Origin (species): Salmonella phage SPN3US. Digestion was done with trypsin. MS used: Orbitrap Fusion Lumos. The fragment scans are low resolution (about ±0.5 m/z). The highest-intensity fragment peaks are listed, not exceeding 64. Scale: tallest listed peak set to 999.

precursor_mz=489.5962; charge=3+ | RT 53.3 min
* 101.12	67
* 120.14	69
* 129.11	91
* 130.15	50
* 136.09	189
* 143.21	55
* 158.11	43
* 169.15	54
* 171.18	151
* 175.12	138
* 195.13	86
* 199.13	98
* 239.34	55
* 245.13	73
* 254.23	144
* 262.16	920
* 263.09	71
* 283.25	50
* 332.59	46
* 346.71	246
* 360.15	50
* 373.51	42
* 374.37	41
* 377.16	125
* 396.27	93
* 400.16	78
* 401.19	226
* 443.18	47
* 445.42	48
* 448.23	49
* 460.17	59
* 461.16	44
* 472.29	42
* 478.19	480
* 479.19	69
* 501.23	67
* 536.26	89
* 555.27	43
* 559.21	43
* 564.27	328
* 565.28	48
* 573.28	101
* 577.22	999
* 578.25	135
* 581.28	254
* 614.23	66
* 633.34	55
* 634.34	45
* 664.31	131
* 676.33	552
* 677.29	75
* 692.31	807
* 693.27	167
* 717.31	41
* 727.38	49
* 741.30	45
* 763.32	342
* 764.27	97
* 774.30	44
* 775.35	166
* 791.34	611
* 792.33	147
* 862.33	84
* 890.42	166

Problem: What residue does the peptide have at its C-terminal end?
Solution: Arginine (R).

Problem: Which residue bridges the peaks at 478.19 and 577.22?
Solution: With a residue mass of 99.07, valine (V) matches the gap of 99.03.

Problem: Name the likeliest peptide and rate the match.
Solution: RPFYQVVVTDSR
How sure: near certain

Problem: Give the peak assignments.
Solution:
* 120.14 = imm F
* 129.11 = a1
* 136.09 = imm Y
* 158.11 = y1-NH3
* 175.12 = y1
* 245.13 = y2-NH3
* 254.23 = b2
* 262.16 = y2
* 346.71 = b5²⁺
* 360.15 = y3-NH3
* 377.16 = y3
* 396.27 = b6²⁺
* 401.19 = b3
* 460.17 = y4-H2O
* 478.19 = y4
* 479.19 = y4 M+1
* 536.26 = a4
* 559.21 = y5-H2O
* 564.27 = b4
* 565.28 = b4 M+1
* 577.22 = y5
* 578.25 = y5 M+1
* 664.31 = a5
* 676.33 = y6
* 677.29 = y6 M+1
* 692.31 = b5
* 693.27 = b5 M+1
* 775.35 = y7
* 791.34 = b6
* 792.33 = b6 M+1
* 890.42 = b7

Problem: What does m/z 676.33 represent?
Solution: The peak at m/z 676.33 is y6: the last 6 residues (VVTDSR), charge 1+.

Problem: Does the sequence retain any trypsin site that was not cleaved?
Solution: Zero.

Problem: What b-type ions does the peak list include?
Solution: b2, b3, b4, b5, b6 and b7.

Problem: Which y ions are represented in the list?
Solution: y1, y2, y3, y4, y5, y6 and y7.